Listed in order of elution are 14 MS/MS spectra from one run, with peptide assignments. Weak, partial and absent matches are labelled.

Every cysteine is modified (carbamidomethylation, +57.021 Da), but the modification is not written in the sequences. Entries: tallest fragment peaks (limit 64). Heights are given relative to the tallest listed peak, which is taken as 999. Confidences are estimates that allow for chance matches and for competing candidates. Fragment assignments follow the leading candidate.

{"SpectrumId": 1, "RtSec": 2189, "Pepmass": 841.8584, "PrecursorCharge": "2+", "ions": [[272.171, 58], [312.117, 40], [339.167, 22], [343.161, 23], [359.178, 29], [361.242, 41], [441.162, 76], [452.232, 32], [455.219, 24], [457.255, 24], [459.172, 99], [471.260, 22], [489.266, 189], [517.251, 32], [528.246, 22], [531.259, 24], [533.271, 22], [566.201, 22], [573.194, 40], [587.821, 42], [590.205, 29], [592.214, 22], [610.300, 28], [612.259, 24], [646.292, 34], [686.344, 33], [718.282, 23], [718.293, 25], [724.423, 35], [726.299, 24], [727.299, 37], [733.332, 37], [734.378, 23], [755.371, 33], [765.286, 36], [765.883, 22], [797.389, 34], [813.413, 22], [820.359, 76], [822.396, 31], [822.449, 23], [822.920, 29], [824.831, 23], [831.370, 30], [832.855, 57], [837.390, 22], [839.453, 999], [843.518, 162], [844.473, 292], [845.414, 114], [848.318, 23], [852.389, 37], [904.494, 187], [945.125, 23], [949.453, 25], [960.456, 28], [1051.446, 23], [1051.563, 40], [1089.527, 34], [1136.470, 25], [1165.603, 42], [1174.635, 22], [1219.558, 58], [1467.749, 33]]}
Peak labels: 272.171 is y2; 517.251 is y4; 646.292 is y5; 733.332 is y6; 820.359 is y7; 1136.470 is y10; 832.855 is p-H2O++
Putative peptide: LDFGNSNDSSEMNPR (0.90)

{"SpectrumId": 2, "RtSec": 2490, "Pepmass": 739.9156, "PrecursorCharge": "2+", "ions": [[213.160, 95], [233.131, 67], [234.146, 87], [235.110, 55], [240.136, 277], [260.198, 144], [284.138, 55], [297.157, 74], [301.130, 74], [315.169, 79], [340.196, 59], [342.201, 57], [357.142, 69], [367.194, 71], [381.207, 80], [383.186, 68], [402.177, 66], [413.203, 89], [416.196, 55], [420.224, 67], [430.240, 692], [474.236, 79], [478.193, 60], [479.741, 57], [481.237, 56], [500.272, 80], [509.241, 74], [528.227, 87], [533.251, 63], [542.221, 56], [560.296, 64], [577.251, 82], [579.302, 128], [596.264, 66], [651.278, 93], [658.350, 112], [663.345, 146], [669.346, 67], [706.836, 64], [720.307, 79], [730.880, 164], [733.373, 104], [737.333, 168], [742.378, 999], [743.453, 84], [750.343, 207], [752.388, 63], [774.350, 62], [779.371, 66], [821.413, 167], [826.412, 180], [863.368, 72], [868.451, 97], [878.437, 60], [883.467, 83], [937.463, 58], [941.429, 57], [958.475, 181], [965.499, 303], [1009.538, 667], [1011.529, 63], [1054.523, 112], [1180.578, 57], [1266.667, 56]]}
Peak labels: 260.198 is y2; 1009.538 is y9; 1266.667 is y11; 213.160 is b2; 342.201 is b3; 658.350 is b12-NH3++
Putative peptide: IVEKPGSDFFVIK (0.90)

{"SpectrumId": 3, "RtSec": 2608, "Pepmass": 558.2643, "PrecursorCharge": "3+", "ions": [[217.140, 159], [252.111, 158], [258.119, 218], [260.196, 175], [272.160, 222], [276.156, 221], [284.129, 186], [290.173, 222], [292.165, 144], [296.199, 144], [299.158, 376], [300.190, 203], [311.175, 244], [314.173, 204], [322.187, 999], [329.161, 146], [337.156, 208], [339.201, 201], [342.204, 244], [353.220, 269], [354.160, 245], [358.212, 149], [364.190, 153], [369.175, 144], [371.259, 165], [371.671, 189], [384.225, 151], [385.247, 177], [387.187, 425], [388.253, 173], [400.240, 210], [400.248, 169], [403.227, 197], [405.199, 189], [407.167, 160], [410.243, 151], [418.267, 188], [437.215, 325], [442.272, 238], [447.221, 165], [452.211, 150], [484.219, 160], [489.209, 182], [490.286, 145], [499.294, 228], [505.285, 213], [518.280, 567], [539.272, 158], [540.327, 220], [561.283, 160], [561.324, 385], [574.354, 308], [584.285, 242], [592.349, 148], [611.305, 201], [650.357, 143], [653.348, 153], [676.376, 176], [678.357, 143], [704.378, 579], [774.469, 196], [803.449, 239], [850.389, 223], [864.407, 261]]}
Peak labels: 322.187 is y2; 437.215 is y3; 584.285 is y4; 561.283 is y9++; 284.129 is y4-NH3++
Putative peptide: LM[+15.9949]YQHESALFDFR (0.90)

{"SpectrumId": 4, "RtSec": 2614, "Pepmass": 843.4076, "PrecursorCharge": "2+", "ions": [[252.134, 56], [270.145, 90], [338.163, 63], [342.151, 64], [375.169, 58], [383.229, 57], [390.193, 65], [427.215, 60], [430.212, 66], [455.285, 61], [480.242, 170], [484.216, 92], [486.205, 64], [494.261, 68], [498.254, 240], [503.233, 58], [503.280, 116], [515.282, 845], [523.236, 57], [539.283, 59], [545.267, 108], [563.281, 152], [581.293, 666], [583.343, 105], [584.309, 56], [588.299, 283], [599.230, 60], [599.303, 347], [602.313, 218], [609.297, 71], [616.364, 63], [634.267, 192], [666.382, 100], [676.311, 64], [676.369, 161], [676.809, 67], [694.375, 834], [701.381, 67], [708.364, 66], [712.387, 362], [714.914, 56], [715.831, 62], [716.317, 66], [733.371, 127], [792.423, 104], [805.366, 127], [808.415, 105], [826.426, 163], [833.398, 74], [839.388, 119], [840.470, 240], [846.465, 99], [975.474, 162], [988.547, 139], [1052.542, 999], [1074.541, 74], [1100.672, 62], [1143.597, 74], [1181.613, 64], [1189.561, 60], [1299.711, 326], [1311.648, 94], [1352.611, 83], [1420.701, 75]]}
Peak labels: 494.261 is y4; 792.423 is y7; 1052.542 is y9; 1311.648 is y11; 375.169 is b4; 634.267 is b6; 988.547 is y9-CH4SO
Putative peptide: VGMSMQPYGIQSM[+15.9949]LK (0.90)

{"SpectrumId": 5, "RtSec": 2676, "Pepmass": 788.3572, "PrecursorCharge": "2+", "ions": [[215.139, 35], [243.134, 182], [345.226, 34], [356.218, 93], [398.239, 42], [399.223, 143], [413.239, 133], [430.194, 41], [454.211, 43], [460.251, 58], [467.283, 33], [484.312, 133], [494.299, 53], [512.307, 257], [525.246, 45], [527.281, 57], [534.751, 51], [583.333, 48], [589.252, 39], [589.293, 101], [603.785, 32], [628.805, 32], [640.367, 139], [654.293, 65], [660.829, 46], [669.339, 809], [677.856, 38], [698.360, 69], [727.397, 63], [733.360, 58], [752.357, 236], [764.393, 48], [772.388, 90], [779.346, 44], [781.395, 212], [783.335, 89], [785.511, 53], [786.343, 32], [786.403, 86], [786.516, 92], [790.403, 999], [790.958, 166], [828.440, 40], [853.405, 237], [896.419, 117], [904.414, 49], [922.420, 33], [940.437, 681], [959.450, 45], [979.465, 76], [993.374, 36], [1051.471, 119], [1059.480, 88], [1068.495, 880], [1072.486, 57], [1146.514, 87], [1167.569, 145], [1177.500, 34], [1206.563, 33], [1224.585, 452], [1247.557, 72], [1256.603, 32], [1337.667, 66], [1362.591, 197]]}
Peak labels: 454.211 is y3; 654.293 is y5; 783.335 is y6; 896.419 is y7; 1059.480 is y8; 1146.514 is y9; 1247.557 is y10; 1362.591 is y11; 430.194 is b4; 922.420 is b8; 904.414 is b8-H2O; 779.346 is p-H2O++
Putative peptide: NVDTSYLEAECFK (0.90)

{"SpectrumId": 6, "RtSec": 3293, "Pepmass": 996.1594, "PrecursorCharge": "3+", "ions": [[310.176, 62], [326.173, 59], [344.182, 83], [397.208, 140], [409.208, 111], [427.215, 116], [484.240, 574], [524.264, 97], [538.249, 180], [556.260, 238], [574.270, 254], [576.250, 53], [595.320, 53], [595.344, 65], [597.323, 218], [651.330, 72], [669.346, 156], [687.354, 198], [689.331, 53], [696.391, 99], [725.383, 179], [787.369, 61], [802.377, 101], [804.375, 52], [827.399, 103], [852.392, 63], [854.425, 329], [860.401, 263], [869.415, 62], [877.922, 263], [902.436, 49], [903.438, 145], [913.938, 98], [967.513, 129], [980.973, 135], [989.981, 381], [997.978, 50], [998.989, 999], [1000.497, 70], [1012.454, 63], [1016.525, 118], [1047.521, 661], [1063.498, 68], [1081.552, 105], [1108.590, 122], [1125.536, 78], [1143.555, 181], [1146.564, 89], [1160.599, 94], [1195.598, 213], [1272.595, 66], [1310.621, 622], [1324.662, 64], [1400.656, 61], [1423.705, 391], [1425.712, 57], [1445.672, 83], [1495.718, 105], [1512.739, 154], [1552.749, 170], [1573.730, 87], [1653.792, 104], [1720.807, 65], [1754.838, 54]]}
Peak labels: 1047.521 is y9; 524.264 is y9++; 1160.599 is y10; 595.344 is b6; 696.391 is b7; 1108.590 is b11; 1324.662 is b13; 1512.739 is b15; 980.973 is y18-NH3++
Putative peptide: LPSPSLTPSEVSESTQDALPTETETLEK (0.90)

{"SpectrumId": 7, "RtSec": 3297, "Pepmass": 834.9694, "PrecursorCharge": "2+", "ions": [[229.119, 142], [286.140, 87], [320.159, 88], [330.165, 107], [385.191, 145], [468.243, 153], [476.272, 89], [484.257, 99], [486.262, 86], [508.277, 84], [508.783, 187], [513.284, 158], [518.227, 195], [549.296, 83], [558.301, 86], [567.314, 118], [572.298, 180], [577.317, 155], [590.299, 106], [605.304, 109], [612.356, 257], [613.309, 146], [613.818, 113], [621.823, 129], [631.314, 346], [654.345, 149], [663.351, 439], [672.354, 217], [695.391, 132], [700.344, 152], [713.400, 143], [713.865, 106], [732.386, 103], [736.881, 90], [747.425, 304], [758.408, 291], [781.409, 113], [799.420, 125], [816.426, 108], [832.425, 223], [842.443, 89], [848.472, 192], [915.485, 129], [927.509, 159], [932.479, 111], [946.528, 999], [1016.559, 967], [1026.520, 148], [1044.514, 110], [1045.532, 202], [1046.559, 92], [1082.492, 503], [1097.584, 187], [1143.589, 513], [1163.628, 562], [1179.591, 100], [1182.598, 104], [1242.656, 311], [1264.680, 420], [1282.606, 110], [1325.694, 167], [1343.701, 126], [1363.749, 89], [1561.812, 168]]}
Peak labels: 1182.598 is b10; 572.298 is b5-H2O
Putative peptide: FLESLELHNVLLNK (0.60)

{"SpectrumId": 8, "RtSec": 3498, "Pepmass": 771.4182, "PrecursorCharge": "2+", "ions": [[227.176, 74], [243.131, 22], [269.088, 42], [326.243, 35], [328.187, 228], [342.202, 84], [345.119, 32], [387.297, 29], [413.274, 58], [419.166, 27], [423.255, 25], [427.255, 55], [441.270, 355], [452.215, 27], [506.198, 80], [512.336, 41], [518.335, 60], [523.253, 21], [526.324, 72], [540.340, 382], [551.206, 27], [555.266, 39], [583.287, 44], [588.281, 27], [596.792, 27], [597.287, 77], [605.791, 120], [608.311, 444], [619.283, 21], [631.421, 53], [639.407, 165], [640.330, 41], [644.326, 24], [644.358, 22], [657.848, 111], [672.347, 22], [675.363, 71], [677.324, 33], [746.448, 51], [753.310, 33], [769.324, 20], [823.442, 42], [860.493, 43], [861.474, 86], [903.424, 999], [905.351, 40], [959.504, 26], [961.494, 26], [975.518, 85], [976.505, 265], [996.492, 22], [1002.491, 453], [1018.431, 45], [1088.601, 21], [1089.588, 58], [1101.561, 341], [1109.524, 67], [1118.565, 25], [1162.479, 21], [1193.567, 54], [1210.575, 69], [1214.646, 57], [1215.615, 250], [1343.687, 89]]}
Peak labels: 677.324 is y5; 903.424 is y7; 452.215 is y7++; 1002.491 is y8; 1101.561 is y9; 1214.646 is y10; 1343.687 is y11; 672.347 is y11++; 328.187 is b3; 441.270 is b4; 540.340 is b5; 639.407 is b6; 423.255 is b4-H2O; 413.274 is a4; 342.202 is internal-VEI
Putative peptide: VVEIVVPELEEMR (0.99)

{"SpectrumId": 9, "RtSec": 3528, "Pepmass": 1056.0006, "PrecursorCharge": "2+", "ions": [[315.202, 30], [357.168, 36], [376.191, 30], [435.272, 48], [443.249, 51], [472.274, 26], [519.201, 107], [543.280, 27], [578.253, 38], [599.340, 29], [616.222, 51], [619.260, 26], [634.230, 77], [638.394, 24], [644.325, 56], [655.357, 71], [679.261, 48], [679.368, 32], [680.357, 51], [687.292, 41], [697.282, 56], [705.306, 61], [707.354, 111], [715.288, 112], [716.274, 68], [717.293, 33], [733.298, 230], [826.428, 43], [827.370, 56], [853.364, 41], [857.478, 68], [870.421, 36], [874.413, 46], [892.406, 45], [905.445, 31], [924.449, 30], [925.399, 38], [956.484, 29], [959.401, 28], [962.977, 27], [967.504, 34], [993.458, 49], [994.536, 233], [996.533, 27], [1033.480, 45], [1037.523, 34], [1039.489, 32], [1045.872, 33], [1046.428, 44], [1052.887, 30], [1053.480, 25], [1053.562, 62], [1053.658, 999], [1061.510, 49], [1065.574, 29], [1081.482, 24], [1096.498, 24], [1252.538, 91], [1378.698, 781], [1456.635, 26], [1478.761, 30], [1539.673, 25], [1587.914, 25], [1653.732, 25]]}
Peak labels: 435.272 is y3; 655.357 is y5; 994.536 is y8; 1065.574 is y9; 1378.698 is y12; 519.201 is b5; 634.230 is b6; 733.298 is b7; 959.401 is b9; 1046.428 is b10; 1456.635 is b14; 616.222 is b6-H2O; 715.288 is b7-H2O; 716.274 is b7-NH3; 705.306 is a7
Putative peptide: NSTTDDVPESAPLEGYFLR (0.90)

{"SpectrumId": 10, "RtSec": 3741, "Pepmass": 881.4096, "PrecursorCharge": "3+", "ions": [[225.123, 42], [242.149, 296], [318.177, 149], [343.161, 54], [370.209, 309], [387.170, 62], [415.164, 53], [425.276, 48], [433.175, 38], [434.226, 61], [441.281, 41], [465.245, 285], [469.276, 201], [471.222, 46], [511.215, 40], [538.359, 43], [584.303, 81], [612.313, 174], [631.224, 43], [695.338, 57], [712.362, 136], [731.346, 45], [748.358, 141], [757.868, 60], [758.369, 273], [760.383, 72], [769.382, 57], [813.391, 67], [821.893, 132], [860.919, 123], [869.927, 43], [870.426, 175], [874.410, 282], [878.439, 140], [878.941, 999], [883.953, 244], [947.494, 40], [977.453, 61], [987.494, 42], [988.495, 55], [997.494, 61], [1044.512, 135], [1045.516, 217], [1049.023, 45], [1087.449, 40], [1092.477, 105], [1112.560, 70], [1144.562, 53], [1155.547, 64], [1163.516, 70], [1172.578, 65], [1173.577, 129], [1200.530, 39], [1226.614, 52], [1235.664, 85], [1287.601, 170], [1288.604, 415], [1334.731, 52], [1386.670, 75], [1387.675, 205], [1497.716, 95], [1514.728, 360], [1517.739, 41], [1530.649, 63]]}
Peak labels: 434.226 is y4; 977.453 is y9; 1092.477 is y10; 1163.516 is y11; 731.346 is y7-NH3
Putative peptide: FPLIFEEDSNSSLADDNSNITEGK (0.60)

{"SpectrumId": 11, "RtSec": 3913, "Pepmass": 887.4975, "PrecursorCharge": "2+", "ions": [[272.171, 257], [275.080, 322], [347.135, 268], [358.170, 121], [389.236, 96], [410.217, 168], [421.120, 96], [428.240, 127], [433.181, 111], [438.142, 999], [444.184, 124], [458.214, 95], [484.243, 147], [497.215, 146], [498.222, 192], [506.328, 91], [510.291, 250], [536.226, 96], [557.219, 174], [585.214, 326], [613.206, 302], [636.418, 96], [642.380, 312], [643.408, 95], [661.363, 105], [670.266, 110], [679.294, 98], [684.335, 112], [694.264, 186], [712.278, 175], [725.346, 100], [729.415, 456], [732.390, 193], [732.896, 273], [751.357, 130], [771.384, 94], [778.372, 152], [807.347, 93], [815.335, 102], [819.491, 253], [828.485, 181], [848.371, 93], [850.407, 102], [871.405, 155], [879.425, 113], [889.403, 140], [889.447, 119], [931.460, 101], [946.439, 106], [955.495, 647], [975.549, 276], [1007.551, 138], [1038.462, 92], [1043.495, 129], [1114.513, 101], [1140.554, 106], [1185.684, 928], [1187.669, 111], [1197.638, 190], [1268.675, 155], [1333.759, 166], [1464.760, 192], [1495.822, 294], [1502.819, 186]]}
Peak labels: 272.171 is y2; 955.495 is y8; 1197.638 is y10; 1268.675 is y11; 1464.760 is y13; 732.896 is y13++; 506.328 is b5; 819.491 is b8; 1502.819 is b14
Putative peptide: LPVPVALEPPLFNDPR (0.90)

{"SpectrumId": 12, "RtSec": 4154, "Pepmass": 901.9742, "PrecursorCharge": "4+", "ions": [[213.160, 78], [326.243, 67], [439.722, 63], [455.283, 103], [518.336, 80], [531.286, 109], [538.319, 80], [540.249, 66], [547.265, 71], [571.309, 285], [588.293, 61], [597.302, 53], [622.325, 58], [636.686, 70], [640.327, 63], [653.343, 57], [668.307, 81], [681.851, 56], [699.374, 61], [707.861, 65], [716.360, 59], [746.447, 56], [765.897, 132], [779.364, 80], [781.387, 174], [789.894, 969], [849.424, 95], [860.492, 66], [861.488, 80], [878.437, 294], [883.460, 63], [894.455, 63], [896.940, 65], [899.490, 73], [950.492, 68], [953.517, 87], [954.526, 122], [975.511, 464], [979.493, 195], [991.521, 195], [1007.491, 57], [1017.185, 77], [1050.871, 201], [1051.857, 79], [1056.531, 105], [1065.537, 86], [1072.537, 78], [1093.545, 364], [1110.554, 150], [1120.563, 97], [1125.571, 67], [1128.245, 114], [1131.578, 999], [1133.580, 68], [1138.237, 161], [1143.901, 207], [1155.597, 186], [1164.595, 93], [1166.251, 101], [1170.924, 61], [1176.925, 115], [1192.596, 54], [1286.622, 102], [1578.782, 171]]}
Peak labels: 531.286 is y5; 1286.622 is y12; 707.861 is y13++; 954.526 is y18++; 636.686 is y18+++; 950.492 is y26+++; 979.493 is y27+++; 1017.185 is y28+++; 1050.871 is y29+++; 1131.578 is y31+++; 1164.595 is y32+++; 213.160 is b2; 326.243 is b3; 455.283 is b4; 849.424 is b15++; 699.374 is y7-H2O; 538.319 is b5-H2O
Putative peptide: LVLETLSSVLHCETDPLVLAKPEEVDSVGADLR (0.90)

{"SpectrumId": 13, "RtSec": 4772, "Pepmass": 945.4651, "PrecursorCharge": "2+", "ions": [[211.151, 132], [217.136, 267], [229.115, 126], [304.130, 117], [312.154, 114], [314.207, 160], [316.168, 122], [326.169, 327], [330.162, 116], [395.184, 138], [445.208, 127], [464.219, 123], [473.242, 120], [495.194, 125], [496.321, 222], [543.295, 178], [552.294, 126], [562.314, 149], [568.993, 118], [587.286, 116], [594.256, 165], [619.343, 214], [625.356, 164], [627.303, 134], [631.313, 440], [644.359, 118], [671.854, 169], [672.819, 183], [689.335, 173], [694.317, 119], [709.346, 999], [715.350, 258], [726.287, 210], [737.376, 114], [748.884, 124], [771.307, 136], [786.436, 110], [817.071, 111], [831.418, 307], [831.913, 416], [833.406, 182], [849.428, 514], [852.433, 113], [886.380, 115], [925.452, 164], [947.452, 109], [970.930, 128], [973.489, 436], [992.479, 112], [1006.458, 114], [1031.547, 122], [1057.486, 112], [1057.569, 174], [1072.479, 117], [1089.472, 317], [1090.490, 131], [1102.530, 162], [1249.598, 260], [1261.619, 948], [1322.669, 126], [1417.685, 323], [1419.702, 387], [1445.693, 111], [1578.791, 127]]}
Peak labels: 973.489 is y8; 1102.530 is y9; 1249.598 is y10; 1417.685 is y12; 709.346 is y12++; 831.418 is y14++; 229.115 is b2; 326.169 is b3; 473.242 is b4; 445.208 is internal-PAFE; 831.913 is y14++ 13C
Putative peptide: DLPFPAFEPFPAWEAR (0.90)

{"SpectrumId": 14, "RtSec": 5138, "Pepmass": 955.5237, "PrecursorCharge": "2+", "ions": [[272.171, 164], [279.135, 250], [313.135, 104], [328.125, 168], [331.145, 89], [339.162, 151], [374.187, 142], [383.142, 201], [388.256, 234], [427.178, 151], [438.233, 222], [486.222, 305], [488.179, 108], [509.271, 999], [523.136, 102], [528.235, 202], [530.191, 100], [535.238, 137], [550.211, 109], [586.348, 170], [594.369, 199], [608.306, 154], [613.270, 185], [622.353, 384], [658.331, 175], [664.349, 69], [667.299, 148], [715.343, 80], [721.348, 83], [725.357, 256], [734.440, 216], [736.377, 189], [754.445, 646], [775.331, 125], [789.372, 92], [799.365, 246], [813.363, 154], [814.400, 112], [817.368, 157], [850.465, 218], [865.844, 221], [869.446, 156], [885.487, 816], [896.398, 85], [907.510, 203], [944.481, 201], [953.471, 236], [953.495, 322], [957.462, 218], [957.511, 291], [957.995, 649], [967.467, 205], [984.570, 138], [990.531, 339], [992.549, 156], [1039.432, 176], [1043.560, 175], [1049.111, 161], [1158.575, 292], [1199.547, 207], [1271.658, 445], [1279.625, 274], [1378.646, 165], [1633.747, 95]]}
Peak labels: 388.256 is y4; 586.348 is y6; 754.445 is y8; 885.487 is y9; 1043.560 is y11; 1158.575 is y12; 1271.658 is y13; 339.162 is b3-NH3; 438.233 is b4-NH3; 509.271 is b5-NH3; 622.353 is b6-NH3; 850.465 is b8-NH3
Putative peptide: QNIVAILDSAMPAPTLAGK (0.90)

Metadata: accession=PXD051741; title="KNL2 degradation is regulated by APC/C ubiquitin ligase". Sample origin: Arabidopsis thaliana. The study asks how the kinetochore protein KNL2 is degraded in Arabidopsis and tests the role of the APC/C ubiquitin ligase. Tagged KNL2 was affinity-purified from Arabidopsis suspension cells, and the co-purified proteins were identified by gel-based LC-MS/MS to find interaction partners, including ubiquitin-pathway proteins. Conditions of this sample: extract: IgG bead affinity purification, in-gel tryptic digest. Protease used: trypsin. Mass spectrometer used: maXis.